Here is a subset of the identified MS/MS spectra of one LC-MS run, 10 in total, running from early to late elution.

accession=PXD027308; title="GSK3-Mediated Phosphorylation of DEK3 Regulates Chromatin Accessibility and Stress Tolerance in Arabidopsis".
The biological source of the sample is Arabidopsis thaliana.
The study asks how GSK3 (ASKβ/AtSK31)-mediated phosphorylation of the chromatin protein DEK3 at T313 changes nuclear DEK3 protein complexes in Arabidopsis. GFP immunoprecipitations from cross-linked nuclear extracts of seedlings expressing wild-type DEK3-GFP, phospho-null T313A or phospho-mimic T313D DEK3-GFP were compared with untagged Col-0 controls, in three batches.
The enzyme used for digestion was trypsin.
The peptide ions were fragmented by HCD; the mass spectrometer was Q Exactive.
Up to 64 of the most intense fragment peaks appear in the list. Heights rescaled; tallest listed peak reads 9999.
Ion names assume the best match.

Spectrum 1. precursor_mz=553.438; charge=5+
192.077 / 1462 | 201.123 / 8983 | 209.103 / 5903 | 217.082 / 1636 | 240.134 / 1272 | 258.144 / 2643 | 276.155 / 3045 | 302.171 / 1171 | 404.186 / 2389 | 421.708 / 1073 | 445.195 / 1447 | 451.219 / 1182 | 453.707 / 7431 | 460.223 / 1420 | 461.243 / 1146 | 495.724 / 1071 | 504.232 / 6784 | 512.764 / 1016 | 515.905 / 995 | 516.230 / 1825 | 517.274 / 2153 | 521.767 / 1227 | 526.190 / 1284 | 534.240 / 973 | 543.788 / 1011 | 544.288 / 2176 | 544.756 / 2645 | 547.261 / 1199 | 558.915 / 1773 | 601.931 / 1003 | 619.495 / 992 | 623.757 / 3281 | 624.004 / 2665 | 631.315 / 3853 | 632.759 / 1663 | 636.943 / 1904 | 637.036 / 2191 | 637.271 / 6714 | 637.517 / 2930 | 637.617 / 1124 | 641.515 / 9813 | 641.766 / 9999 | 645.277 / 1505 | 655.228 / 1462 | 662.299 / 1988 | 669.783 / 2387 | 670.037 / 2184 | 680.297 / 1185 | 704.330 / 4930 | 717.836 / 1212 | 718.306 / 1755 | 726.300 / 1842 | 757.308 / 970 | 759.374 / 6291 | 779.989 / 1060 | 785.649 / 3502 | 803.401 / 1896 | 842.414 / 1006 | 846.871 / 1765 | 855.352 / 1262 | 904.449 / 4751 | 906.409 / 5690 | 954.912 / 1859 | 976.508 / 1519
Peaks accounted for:
y2	276.16
y4	534.24
y5	662.30
y7^2+	460.22
y11^2+	717.84
y13^2+	846.87
y15^2+	954.91
y15^3+	636.94
y17^3+	718.31
y19^3+	785.65
b2	201.12
b7	726.30
b8	855.35
y2-H2O	258.14
y4-H2O	516.23
y5-NH3	645.28
y7-H2O^2+	451.22
Leading candidate: SLAHSDDESEEEKEEEEKQEEEK (prob. 99%)
Elemental formula: C110H171N29O54
Bonds covered: 11 of 22

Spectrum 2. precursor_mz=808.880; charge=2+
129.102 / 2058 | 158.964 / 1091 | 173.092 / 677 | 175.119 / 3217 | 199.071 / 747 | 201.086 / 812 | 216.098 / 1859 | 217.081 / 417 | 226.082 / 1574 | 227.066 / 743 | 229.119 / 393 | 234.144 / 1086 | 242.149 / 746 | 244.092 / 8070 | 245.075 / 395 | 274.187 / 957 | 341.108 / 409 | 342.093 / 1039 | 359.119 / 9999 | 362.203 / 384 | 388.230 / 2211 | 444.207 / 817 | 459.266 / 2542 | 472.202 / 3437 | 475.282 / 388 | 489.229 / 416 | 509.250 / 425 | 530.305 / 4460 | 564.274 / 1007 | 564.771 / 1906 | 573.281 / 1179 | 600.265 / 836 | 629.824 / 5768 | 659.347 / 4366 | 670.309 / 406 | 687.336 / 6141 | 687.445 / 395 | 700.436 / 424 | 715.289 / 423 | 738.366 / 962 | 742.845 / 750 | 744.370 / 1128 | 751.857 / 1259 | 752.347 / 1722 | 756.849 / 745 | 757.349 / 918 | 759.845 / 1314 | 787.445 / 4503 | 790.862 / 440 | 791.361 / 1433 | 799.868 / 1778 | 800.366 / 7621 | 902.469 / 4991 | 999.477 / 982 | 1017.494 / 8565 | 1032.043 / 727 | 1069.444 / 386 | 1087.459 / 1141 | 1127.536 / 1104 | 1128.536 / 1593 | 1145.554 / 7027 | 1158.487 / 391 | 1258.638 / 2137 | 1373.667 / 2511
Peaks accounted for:
y1	175.12
y2	274.19
y3	388.23
y4	459.27
y5	530.31
y6	659.35
y7	787.45
y8	902.47
y9	1017.49
y9^2+	509.25
y10	1145.55
y10^2+	573.28
y11	1258.64
y11^2+	629.82
y12	1373.67
y12^2+	687.34
y13^2+	751.86
b2	244.09
b3	359.12
b4	472.20
b5	600.27
b6	715.29
b9	1087.46
b10	1158.49
y9-H2O	999.48
y10-H2O	1127.54
y10-NH3	1128.54
y10-H2O^2+	564.27
y10-NH3^2+	564.77
y13-H2O^2+	742.85
b2-H2O	226.08
b2-NH3	227.07
b3-H2O	341.11
b3-NH3	342.09
b9-H2O	1069.44
a2	216.10
a4	444.21
precursor-H2O^2+	799.87
precursor-NH3^2+	800.37
int(EA-CO)	173.09
int(EA)	201.09
int(ED-CO)	217.08
int(DL)	229.12
int(LQ)	242.15
int(ED)	245.08
Leading candidate: NEDLQDDKEAANVR (prob. 99%)
Elemental formula: C64H105N21O28
Bonds covered: 13 of 13
Protein match: Sister-chromatid cohesion protein 3 (SCC3, O82265)
Residues: 1019-1032

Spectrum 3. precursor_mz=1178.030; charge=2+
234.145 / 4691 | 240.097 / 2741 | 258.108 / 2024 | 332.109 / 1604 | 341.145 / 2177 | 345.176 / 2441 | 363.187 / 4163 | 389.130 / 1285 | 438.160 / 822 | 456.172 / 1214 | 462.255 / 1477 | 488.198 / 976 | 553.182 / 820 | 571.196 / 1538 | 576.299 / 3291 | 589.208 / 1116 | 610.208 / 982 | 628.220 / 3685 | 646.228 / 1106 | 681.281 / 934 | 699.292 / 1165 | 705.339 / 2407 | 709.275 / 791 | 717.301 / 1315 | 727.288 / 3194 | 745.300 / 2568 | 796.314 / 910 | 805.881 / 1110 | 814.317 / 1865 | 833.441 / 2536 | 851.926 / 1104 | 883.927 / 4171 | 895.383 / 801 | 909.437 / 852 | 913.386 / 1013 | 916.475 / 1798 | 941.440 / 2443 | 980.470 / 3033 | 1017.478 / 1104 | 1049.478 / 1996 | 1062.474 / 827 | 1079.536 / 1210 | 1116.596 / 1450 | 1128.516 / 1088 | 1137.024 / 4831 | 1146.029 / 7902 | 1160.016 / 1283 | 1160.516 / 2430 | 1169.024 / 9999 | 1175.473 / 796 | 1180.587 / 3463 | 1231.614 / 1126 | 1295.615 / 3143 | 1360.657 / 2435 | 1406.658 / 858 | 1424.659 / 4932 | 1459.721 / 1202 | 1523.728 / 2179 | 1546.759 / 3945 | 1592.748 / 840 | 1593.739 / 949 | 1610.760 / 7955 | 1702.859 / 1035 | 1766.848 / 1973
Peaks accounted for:
y2	234.15
y3	363.19
y4	462.26
y5	576.30
y6	705.34
y7	833.44
y8	980.47
y9	1079.54
y10	1180.59
y11	1295.62
y12	1424.66
y13	1523.73
y14	1610.76
y14^2+	805.88
y16	1766.85
y16^2+	883.93
y17^2+	941.44
y19^2+	1049.48
b2	258.11
b5	589.21
b6	646.23
b7	745.30
b11	1175.47
y3-H2O	345.18
y8-CH4SO	916.48
y10-CH4SO	1116.60
y11-CH4SO	1231.61
y12-CH4SO	1360.66
y12-H2O	1406.66
y13-CH4SO	1459.72
y14-CH4SO	1546.76
y14-H2O	1592.75
y14-NH3	1593.74
y16-CH4SO	1702.86
y16-CH4SO^2+	851.93
y17-CH4SO^2+	909.44
y19-CH4SO^2+	1017.48
b2-H2O	240.10
b3-H2O	341.15
b4-H2O	456.17
b5-H2O	571.20
b6-H2O	628.22
b7-H2O	727.29
b8-H2O	814.32
b9-H2O	913.39
a7	717.30
precursor-CH4SO^2+	1146.03
precursor-H2O^2+	1169.02
int(TDD)	332.11
int(TDDG)	389.13
Leading candidate: EQTDDGVSVEDTVM[+15.9949]KENVESK (prob. 99%)
Elemental formula: C94H155N25O43S
Bonds covered: 17 of 20

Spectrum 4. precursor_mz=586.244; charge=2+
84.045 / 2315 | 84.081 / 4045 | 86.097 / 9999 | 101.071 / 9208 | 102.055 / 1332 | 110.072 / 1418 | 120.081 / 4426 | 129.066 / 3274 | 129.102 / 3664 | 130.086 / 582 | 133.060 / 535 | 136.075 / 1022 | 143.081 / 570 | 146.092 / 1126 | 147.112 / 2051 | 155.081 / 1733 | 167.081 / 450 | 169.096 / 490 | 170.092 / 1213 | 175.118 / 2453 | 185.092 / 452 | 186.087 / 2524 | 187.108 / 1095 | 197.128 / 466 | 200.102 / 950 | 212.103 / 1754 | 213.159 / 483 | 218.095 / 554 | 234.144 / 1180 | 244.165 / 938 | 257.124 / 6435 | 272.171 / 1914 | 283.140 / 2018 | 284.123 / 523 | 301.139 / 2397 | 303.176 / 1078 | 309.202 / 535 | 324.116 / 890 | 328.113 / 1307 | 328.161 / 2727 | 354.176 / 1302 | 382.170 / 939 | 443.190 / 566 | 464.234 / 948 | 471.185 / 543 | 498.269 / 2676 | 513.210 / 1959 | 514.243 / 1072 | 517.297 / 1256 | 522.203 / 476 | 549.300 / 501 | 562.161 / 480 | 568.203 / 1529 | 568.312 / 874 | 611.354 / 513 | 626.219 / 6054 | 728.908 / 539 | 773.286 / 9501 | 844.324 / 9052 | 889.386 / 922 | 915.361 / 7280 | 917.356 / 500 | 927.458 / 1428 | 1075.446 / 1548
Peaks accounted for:
y1	175.12
y2	324.12
y5	626.22
y6	773.29
y7	844.32
y8	915.36
b2	129.07
b3	257.12
b4	328.16
b5-NH3	382.17
a2	101.07
int(AA)	143.08
int(GQ)	186.09
int(QA)	200.10
imm(Q-NH3)	84.05
imm(F)	120.08
Leading candidate: AGQAAFGNMC[+45.9877]R (prob. 90%)

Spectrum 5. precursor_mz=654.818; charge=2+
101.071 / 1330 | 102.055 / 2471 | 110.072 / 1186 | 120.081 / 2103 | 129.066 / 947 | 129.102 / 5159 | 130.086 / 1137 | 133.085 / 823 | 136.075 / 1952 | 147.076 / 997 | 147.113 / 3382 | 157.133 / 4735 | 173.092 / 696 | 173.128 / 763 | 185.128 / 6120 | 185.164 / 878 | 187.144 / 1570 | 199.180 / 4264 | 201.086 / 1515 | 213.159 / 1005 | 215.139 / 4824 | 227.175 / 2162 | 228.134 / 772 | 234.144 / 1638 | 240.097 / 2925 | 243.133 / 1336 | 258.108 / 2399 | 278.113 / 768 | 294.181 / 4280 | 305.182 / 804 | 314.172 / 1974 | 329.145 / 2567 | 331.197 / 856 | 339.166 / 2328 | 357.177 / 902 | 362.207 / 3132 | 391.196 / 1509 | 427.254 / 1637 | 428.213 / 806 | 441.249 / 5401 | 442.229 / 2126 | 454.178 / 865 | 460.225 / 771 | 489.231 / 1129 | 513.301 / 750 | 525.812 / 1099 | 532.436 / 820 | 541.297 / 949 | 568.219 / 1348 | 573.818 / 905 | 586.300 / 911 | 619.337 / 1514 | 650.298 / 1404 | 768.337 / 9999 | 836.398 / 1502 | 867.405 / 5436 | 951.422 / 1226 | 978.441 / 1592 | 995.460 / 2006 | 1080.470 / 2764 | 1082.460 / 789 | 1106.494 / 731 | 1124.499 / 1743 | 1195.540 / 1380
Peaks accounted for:
y1	147.11
y2	234.14
y3	305.18
y4	454.18
y5	568.22
y7	768.34
y8	867.41
y9	995.46
y10	1124.50
y11	1195.54
b2	185.13
b3	314.17
b4	442.23
b5	541.30
y1-H2O	129.10
y1-NH3	130.09
y9-NH3	978.44
y9-H2O^2+	489.23
y10-H2O	1106.49
a2	157.13
a5	513.30
int(AEQ)	329.15
int(EQV-H2O)	339.17
int(EQV)	357.18
int(AEQV)	428.21
imm(Q)	101.07
imm(E)	102.06
Leading candidate: LAEQVLSNC[+45.9877]ASK (prob. 90%)

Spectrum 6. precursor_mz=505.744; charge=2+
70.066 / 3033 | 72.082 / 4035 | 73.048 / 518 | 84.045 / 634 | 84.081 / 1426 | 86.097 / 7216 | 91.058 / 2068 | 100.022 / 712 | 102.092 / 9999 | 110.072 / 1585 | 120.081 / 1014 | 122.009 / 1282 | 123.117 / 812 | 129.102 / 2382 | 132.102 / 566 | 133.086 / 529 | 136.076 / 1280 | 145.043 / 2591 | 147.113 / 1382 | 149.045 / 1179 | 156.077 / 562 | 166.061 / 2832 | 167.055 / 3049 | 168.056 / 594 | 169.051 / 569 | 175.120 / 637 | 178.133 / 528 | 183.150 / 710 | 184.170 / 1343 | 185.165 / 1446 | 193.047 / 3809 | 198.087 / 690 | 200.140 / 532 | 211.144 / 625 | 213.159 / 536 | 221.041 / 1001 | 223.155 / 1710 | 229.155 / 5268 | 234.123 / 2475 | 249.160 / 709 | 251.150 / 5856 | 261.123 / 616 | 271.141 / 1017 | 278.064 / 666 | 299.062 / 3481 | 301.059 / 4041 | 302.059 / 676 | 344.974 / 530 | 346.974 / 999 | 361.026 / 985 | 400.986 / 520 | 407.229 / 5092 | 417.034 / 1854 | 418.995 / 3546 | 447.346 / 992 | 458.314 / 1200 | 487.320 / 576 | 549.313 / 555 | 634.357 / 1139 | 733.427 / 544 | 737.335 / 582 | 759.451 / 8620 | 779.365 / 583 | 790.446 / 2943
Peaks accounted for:
y1	147.11
y3	407.23
y5	634.36
y6	733.43
y7	790.45
b2	221.04
b3	278.06
y1-H2O	129.10
a2	193.05
int(GVN)	271.14
imm(P)	70.07
imm(V)	72.08
imm(K-NH3)	84.08
imm(L/I)	86.10
imm(Y)	136.08
Leading candidate: AC[+45.9877]GVNIPYK (prob. 90%)

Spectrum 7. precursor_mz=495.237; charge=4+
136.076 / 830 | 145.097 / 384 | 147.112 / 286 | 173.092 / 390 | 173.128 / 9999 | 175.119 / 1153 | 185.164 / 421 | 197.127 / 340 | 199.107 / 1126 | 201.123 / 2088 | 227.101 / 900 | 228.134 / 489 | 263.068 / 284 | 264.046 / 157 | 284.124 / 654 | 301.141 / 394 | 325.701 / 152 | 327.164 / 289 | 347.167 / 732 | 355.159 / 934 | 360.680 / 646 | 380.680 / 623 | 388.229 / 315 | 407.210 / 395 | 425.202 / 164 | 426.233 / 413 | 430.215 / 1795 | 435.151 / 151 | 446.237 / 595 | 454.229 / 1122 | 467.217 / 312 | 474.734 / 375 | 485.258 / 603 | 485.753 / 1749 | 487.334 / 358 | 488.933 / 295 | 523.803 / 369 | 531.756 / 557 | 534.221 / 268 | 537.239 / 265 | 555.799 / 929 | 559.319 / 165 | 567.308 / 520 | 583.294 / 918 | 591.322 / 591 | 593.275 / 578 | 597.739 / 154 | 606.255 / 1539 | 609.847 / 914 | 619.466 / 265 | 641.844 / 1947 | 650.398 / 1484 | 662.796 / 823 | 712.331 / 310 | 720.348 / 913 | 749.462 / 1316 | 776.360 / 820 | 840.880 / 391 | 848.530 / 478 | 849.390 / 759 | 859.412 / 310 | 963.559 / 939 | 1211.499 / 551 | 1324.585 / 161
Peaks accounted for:
y1	175.12
y3	347.17
y4	446.24
y5	583.29
y6	720.35
y6^2+	360.68
y7	849.39
y7^2+	425.20
y8^2+	474.73
y9^2+	531.76
y10	1211.50
y10^2+	606.26
y11	1324.59
y11^2+	662.80
y12^2+	712.33
y14^2+	776.36
y15^2+	840.88
y16^3+	593.28
b2	201.12
y10-NH3^2+	597.74
a2	173.13
int(PE-CO)	199.11
int(PE)	227.10
int(GAV)	228.13
int(C[+45.9877]N)	264.05
int(PEG)	284.12
int(PEGA)	355.16
int(PEGAV)	454.23
Leading candidate: SIPEGAVIC[+45.9877]NVEHHVGDR (prob. 90%)
Protein match: Large ribosomal subunit protein uL2x (RPL8C, Q42064)
Residues: 106-123

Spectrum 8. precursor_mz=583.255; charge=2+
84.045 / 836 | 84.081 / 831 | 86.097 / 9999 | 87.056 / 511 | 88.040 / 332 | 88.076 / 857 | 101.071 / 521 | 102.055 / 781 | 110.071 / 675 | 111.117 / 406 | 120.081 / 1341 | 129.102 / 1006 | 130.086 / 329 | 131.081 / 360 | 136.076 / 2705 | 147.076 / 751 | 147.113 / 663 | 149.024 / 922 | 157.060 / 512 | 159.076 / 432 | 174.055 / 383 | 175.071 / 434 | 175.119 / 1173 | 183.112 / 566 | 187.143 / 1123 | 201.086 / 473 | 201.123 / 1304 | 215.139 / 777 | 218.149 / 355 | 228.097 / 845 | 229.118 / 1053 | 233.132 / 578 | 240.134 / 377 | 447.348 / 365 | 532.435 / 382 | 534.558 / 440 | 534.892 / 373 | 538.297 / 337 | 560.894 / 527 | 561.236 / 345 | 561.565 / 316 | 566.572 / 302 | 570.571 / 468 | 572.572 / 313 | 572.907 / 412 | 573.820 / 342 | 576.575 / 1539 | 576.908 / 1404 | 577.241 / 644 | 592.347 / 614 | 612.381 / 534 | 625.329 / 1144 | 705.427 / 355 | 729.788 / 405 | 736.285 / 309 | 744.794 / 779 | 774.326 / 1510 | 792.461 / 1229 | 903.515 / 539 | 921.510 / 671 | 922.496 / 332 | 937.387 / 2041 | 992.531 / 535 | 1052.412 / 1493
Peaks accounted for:
y1	175.12
y4	538.30
y5	625.33
y6	774.33
y7	937.39
y8	1052.41
b2	229.12
a2	201.12
imm(L/I)	86.10
imm(D)	88.04
imm(Y)	136.08
Leading candidate: IDYC[+45.9877]SYTVR (prob. 90%)
Protein match: Small ribosomal subunit protein uS3c (rps3, P56798)
Residues: 193-201

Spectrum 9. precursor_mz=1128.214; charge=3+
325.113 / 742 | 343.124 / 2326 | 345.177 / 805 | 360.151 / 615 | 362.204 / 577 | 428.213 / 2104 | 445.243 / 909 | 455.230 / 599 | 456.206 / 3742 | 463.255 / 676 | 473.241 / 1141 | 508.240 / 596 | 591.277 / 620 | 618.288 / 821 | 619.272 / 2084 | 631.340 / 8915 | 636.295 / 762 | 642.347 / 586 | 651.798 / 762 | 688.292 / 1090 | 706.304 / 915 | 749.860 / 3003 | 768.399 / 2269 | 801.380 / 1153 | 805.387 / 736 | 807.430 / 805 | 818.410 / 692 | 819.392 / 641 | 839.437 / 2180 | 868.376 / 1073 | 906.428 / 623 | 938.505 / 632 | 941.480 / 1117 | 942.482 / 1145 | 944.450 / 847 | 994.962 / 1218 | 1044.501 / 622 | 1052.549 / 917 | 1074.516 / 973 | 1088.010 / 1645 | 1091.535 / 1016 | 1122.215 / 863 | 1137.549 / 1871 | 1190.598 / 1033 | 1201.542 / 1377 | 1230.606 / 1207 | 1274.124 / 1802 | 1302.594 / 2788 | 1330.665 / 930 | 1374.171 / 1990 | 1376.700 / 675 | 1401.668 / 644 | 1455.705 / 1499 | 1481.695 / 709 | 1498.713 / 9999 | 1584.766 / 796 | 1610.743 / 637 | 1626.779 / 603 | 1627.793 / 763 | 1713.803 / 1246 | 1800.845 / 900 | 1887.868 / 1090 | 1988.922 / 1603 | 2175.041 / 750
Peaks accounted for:
y3	362.20
y4	463.26
y6	631.34
y7	768.40
y8	839.44
y9	938.51
y10	1052.55
y11	1201.54
y12	1302.59
y12^2+	651.80
y13	1401.67
y14	1498.71
y14^2+	749.86
y15	1626.78
y16	1713.80
y17	1800.85
y18	1887.87
y18^2+	944.45
y19	1988.92
y19^2+	994.96
y20^2+	1044.50
y21	2175.04
y21^2+	1088.01
y22^2+	1137.55
y24^2+	1230.61
y25^2+	1274.12
y26^2+	1330.67
y27^2+	1374.17
y28^2+	1455.71
y32^2+	1627.79
b4	360.15
b5	473.24
b6	636.30
y3-NH3	345.18
y4-H2O	445.24
y14-NH3	1481.70
y15-NH3^2+	805.39
b4-NH3	343.12
b5-H2O	455.23
b5-NH3	456.21
b6-H2O	618.29
b6-NH3	619.27
b7-NH3	706.30
b8-H2O	818.41
b8-NH3	819.39
b9-NH3	906.43
b11-H2O	1091.54
b12-H2O	1190.60
b14-H2O	1376.70
precursor-H2O^3+	1122.22
Leading candidate: QSSGLYSLSSVVSVTSSSQPVTC[+45.9877]NVAHPATNTK (prob. 90%)

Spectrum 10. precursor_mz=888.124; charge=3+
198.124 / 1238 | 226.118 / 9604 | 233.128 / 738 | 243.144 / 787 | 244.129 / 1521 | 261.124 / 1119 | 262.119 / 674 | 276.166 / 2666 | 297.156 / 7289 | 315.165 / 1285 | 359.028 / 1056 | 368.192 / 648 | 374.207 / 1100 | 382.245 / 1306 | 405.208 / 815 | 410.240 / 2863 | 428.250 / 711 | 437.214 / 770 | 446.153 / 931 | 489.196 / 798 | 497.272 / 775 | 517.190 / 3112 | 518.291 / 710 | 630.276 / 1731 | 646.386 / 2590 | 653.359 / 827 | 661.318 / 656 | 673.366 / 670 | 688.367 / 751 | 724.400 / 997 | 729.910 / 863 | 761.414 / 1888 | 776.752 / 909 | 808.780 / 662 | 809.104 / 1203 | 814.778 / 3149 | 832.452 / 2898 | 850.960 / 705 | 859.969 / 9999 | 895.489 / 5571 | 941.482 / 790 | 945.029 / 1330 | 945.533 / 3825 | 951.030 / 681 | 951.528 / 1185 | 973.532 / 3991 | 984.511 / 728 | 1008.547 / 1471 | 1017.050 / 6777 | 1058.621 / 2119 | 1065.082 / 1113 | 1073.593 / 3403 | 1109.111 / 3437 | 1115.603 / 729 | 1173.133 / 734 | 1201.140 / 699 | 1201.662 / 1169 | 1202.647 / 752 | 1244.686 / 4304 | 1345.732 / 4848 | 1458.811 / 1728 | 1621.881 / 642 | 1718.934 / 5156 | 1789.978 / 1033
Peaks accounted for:
y2	276.17
y3	405.21
y4	518.29
y5	646.39
y6	761.41
y7	832.45
y8	945.53
y9	1058.62
y11	1244.69
y12	1345.73
y12^2+	673.37
y13	1458.81
y13^2+	729.91
y14	1621.88
y15	1718.93
y15^2+	859.97
y16	1789.98
y16^2+	895.49
y17^2+	945.03
y18^2+	973.53
y19^2+	1017.05
y20^2+	1073.59
y21^2+	1109.11
y22^2+	1173.13
y23^3+	814.78
b4	446.15
b5	517.19
b6	630.28
y15-H2O^2+	850.96
y20-NH3^2+	1065.08
a5	489.20
int(PQ-CO)	198.12
int(PQ)	226.12
int(PY-CO)	233.13
int(DK)	244.13
int(PY)	261.12
int(APQ)	297.16
int(ADK)	315.17
int(APQA)	368.19
int(PYL)	374.21
int(PQAL)	410.24
int(LADK)	428.25
int(PQALS)	497.27
int(PYLTGE)	661.32
Leading candidate: C[+45.9877]APQALSGVAPYLTGELLADKLETR (prob. 90%)